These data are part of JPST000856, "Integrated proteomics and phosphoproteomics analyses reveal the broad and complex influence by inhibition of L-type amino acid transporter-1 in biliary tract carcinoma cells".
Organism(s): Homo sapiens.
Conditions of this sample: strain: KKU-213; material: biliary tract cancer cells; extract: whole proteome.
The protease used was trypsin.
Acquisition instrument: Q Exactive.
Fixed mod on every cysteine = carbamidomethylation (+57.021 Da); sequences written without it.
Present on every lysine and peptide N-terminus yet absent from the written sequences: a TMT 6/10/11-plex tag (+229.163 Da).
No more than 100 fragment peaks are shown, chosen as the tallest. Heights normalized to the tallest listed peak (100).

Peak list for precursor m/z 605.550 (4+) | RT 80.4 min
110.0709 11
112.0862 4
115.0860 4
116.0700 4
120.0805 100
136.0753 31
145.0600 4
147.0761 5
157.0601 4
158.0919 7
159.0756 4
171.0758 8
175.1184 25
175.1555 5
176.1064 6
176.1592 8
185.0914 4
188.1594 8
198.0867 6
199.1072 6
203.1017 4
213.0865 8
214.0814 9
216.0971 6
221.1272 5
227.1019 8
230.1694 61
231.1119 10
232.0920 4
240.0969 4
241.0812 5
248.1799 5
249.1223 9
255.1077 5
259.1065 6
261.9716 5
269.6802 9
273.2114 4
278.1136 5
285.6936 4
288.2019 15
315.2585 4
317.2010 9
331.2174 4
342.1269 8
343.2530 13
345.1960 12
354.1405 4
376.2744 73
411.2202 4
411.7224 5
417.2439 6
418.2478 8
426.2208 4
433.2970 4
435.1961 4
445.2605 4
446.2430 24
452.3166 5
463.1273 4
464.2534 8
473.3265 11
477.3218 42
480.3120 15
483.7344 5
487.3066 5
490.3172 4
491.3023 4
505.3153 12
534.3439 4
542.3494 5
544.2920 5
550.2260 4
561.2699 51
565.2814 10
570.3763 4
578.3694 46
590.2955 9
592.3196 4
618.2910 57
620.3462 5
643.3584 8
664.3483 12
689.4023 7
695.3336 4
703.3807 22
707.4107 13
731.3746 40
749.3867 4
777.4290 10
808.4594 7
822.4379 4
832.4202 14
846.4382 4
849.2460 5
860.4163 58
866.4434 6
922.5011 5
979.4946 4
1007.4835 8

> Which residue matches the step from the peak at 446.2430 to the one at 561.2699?
The separation is 115.0269, consistent with asparagine (N) with deamidation at residue mass 115.0269.

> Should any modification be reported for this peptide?
Yes, list deamidation on N3.

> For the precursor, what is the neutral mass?
2418.171 Da [(m/z − 1.00728) × 4].

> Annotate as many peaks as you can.
y1 (376.2744), y2 (477.3218), y3 (578.3694), y4 (707.4107), y5 (808.4594), y6 (922.5011), b1 (317.2010), b2 (446.2430), b3 (561.2699), b4 (618.2910), b5 (731.3746), b6 (860.4163), b7 (1007.4835), y4-H2O (689.4023), a2 (418.2478), a4 (590.2955), a5 (703.3807), a6 (832.4202), a7 (979.4946), int. SG (145.0600), int. SA (159.0756), int. TT-H2O (185.0914), int. NT-H2O (198.0867), int. TT (203.1017), int. SSG-H2O (214.0814), int. NT (216.0971), int. FT-CO (221.1272), int. FT-H2O (231.1119), int. SSG (232.0920), int. FT (249.1223), imm(F) (120.0805), tag ion (230.1694)

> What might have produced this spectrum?
1. SEN[+0.9840]GLEFTSSGSANTETTK, near certain, 99%

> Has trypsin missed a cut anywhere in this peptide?
There are none.

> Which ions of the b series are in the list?
b1, b2, b3, b4, b5, b6 and b7.

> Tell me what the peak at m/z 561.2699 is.
m/z 561.2699 corresponds to b3, i.e. the first 3 residues (SEN), charge 1+.

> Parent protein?
Non-selective voltage-gated ion channel VDAC1 (VDAC1, P21796), residues 35 to 53.